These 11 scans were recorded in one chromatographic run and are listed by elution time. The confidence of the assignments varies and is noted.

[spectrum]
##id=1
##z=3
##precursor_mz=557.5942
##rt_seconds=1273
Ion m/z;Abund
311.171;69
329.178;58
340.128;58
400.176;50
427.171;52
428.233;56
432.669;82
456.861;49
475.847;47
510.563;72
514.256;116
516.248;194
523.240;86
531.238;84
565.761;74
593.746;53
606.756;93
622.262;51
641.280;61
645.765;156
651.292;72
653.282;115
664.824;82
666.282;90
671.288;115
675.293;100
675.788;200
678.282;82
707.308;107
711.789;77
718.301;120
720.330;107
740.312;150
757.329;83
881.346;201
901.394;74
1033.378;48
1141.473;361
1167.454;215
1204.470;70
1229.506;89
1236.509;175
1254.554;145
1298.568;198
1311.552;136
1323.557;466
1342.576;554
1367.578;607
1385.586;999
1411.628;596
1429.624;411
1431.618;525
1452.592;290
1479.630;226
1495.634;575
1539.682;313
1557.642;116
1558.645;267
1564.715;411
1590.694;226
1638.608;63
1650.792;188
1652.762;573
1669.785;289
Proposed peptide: no confident match

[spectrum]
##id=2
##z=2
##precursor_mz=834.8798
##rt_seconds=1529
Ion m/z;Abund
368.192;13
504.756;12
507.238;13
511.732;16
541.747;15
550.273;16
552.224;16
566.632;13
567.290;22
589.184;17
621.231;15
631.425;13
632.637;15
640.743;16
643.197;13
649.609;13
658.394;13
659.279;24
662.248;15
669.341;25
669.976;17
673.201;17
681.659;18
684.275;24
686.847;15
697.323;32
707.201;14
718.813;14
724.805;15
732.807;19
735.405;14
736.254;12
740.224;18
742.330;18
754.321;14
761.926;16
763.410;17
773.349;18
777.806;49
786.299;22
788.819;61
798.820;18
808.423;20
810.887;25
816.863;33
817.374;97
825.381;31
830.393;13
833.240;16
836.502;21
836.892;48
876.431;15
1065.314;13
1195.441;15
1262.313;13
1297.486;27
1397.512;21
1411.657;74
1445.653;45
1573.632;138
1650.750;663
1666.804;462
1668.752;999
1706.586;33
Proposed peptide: no confident match

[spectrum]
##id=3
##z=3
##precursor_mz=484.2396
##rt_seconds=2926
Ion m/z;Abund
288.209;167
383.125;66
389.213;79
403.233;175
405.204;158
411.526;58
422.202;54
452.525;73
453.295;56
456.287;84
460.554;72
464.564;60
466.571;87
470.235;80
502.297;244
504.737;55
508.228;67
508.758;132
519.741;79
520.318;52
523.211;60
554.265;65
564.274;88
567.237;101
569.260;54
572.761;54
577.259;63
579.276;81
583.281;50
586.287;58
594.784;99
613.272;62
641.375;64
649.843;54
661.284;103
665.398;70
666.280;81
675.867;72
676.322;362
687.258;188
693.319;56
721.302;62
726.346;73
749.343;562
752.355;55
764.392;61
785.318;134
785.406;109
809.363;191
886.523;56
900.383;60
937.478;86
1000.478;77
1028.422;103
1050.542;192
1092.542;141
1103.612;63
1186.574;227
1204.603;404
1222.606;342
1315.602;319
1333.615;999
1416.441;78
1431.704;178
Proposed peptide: VEGDLKGPEVDIR plus an aluminium ion in place of three protons (+23.958 Da), site not determined
Assignment confidence: 90%
From protein: Neuroblast differentiation-associated protein AHNAK (AHNAK, Q09666)
Matched peaks: 403.233 -> y3+; 502.297 -> y4+; 676.322 -> y12++; 752.355 -> y6+; 809.363 -> y7+; 937.478 -> y8+; 1050.542 -> y9+; 1204.603 -> y11-H2O+; 1222.606 -> y11+; 1333.615 -> y12-H2O+

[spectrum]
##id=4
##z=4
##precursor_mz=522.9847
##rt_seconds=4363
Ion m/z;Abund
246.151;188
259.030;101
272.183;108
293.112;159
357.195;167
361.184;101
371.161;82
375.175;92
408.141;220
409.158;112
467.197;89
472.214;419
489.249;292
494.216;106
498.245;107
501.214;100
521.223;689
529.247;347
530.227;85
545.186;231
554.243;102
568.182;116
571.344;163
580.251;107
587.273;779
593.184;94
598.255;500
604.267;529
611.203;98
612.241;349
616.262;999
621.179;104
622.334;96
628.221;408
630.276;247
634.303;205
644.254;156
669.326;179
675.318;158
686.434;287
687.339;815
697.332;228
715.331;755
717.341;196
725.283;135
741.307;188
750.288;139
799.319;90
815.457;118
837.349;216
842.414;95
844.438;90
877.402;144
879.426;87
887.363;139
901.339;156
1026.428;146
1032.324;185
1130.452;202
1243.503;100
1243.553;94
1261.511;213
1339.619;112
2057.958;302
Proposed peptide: RAEDGSVIDYELIDQDAR + an aluminium ion in place of three protons (+23.958 Da) (site open)
Assignment confidence: 90%
From protein: Annexin A2 (ANXA2, P07355)
Matched peaks: 357.195 -> b3+; 361.184 -> y3+; 371.161 -> y6++; 408.141 -> internal DYE; 472.214 -> b4+; 489.249 -> y4+; 494.216 -> internal LID(+23.96)Q; 521.223 -> internal IDYE; 529.247 -> b5+; 598.255 -> b6-H2O+; 611.203 -> y5-NH3+; 616.262 -> b6+; 628.221 -> y5+; 687.339 -> a7+; 697.332 -> b7-H2O+; 715.331 -> b7+; 741.307 -> y6+; 1243.503 -> y10-H2O+; 1261.511 -> y10+

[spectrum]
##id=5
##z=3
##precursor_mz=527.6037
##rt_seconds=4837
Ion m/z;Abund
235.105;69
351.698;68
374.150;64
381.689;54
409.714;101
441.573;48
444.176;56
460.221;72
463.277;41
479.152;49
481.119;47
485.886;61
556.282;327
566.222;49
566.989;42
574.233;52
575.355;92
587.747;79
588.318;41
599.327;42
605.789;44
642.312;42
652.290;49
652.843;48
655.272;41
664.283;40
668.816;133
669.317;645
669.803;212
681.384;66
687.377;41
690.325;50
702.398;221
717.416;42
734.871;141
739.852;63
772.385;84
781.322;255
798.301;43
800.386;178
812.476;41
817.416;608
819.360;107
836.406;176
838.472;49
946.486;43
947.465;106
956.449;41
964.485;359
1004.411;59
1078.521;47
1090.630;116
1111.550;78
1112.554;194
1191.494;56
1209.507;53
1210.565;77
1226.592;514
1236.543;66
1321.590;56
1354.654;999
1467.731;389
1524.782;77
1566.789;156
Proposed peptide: LLQDFFN(+0.98)GRDLNK
Assignment confidence: 98%
Calculated mass: 1579.7995 Da
From protein: Heat shock 70 kDa protein 1A (HSPA1A, P0DMV8)
Matched peaks: 351.698 -> y6++; 556.282 -> y9++; 599.327 -> b5-H2O+; 668.816 -> y11-H2O++; 669.317 -> y11-NH3++; 702.398 -> y6+; 800.386 -> y7-NH3+; 817.416 -> y7+; 946.486 -> y8-H2O+; 947.465 -> y8-NH3+; 964.485 -> y8+; 1111.550 -> y9+; 1226.592 -> y10+; 1354.654 -> y11+; 1467.731 -> y12+

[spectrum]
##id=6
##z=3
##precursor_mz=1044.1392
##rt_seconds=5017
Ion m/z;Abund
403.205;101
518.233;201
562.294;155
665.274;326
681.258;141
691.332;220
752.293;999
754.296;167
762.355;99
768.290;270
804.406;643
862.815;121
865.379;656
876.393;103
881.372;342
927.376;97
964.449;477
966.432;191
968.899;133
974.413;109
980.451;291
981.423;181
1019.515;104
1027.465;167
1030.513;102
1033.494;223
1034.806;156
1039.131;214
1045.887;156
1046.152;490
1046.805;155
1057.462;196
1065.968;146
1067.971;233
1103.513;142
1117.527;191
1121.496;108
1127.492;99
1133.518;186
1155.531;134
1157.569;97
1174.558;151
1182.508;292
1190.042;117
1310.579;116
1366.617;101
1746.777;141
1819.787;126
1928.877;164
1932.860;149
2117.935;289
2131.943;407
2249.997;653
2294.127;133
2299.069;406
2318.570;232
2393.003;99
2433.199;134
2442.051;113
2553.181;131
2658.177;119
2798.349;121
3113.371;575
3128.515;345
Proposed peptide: TLYEMELS(+27.99)QMQSHASDTSVVLSM(+15.99)DNNR
Assignment confidence: 10%
Lower-ranked matches: TLYEMELSQMQSHAS(+27.99)DTSVVLSM(+15.99)DNNR, 10%; TLYEMELSQMQS(+27.99)HASDTSVVLSM(+15.99)DNNR, 5%
The peaks do not settle the modification site.
Matched peaks (top candidate): 403.205 -> y3+; 518.233 -> y4+; 665.274 -> y5+; 752.293 -> y6+; 865.379 -> y7+; 964.449 -> y8+; 1133.518 -> b20++; 1182.508 -> y21++; 1190.042 -> b21++; 1366.617 -> y12+; 1746.777 -> b15-H2O+; 2117.935 -> y19-H2O+

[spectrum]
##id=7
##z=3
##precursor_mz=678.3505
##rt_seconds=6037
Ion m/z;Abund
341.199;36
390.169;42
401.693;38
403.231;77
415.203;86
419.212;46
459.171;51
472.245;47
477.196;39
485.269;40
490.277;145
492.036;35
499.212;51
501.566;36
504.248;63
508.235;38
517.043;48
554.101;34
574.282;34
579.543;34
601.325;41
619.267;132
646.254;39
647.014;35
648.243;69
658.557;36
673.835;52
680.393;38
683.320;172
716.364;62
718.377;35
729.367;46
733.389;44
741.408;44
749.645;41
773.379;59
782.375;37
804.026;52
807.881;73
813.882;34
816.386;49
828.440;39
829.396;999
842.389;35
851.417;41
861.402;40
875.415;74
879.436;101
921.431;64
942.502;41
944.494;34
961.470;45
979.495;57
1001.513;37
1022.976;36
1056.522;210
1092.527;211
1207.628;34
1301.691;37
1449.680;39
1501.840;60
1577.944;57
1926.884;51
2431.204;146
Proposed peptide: AFLASPEYVNLPINGN(+0.98)GKQ
Assignment confidence: 45%
Lower-ranked matches: AFLASPEYVNLPINGNGKQ(+0.98), 10%
The peaks do not settle the modification site.
Matched peaks (top candidate): 403.231 -> b4+; 504.248 -> y5+; 716.364 -> b7+; 851.417 -> y16++; 861.402 -> b8-H2O+; 879.436 -> b8+; 1092.527 -> b10+

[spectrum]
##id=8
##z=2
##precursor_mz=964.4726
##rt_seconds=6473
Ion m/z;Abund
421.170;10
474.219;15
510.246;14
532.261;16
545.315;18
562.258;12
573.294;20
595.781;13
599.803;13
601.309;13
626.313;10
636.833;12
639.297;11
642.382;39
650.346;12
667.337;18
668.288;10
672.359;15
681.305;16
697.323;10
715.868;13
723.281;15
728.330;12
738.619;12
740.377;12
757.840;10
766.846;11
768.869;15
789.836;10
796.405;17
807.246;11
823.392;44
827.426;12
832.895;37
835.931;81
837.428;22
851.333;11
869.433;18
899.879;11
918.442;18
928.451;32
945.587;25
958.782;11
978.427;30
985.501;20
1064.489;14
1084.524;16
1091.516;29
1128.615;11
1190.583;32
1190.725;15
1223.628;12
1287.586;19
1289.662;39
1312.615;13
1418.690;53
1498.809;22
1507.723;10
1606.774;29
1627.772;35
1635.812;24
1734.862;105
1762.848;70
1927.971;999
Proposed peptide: IKWGDAGAEYVVESTGVF
Assignment confidence: 90%
Calculated mass: 1926.9363 Da
From protein: Glyceraldehyde-3-phosphate dehydrogenase (GAPDH, P04406)
Matched peaks: 639.297 -> y6+; 823.392 -> b16-H2O++; 837.428 -> y8+; 928.451 -> b9+; 1091.516 -> b10+; 1190.583 -> b11+; 1289.662 -> b12+; 1418.690 -> b13+; 1606.774 -> b15+; 1734.862 -> a17+; 1762.848 -> b17+

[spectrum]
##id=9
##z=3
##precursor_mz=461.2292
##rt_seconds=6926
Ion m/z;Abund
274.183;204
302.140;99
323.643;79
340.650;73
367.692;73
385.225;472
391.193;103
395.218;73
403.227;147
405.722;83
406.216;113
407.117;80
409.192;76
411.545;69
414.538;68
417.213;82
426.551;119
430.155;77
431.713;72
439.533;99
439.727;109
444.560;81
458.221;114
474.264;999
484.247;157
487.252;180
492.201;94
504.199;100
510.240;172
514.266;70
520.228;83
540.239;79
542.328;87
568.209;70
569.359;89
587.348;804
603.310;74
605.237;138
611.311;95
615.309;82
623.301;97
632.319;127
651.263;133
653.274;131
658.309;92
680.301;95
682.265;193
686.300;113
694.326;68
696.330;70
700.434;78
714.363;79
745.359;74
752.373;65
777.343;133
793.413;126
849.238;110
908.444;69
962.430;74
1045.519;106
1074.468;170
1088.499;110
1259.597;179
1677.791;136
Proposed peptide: NLDLDSIIAEVR plus an aluminium ion in place of three protons (+23.958 Da), site not determined
Assignment confidence: 40%
Matched peaks: 274.183 -> y2+; 385.225 -> y3-H2O+; 403.227 -> y3+; 474.264 -> y4+; 587.348 -> y5+; 682.265 -> b6+; 700.434 -> y6+; 777.343 -> b7-H2O+; 908.444 -> b8+; 962.430 -> b9-NH3+

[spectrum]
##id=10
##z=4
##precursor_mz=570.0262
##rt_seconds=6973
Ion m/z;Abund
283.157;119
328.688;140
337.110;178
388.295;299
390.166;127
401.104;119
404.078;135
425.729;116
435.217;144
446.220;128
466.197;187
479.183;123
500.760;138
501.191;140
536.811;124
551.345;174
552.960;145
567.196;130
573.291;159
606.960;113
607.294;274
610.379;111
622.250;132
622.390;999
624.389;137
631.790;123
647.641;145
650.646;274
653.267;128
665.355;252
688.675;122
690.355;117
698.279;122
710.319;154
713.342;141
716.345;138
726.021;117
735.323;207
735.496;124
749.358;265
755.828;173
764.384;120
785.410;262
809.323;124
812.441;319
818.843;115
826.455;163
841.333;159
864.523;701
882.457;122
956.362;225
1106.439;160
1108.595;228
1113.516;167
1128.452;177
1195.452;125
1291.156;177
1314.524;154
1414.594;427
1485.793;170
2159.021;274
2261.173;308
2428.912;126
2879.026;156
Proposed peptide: TDLEM(+15.99)QIEGLNEELAYLKK + an aluminium ion in place of three protons (+23.958 Da) (site open)
Assignment confidence: 25%
Matched peaks: 388.295 -> y3+; 551.345 -> y4+; 622.390 -> y5+; 726.021 -> y18+++; 864.523 -> y7+; 2159.021 -> y18-NH3+

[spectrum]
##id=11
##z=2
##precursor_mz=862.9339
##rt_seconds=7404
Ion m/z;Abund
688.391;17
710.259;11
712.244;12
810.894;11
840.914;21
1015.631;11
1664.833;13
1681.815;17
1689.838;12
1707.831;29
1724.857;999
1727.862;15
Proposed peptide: GLGTDEDTLIEILASR, carrying a sodium ion in place of a proton (+21.982 Da) at an undetermined site
Assignment confidence: 40%
Matched peaks: 688.391 -> y6+; 710.259 -> b7+; 1015.631 -> y9+; 1724.857 -> p+

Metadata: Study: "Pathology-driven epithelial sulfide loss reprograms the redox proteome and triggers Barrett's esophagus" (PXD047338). The material is from Homo sapiens. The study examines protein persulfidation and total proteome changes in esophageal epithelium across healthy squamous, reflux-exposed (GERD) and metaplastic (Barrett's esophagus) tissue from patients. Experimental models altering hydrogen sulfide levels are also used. The sample: material: esophageal biopsy. The digestion used trypsin. Acquired on timsTOF Pro 2.